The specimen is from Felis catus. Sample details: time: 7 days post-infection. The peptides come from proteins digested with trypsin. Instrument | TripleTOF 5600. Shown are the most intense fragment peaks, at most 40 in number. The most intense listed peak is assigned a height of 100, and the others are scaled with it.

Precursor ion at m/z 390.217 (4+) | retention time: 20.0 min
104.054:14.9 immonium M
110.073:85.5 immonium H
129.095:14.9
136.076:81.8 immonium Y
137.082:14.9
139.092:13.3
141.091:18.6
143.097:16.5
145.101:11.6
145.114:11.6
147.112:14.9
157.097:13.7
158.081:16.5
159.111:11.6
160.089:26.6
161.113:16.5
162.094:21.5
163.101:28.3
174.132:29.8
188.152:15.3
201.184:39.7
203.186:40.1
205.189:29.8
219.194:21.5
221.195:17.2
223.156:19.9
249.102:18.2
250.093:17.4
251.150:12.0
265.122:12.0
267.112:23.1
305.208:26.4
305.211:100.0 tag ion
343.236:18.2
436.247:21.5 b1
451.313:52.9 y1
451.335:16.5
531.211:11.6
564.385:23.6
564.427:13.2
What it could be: {"(itraq8)-MYEEHLK(itraq8)": "good, 90%"}
PTMs: an iTRAQ 8-plex tag on the N-terminus and an iTRAQ 8-plex tag on K7; Elemental formula: C56[13C]14H112N16[15N]2O19S; Calculated mass: 1556.8482 Da; Explained intensity: 35%; Bonds covered: 2 of 6; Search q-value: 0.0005; Protein: Enhancer of rudimentary homolog (ERH, A0ABI7XQ66); Position in protein: 87-93; Order not fixed by the main ion series: Y2-L6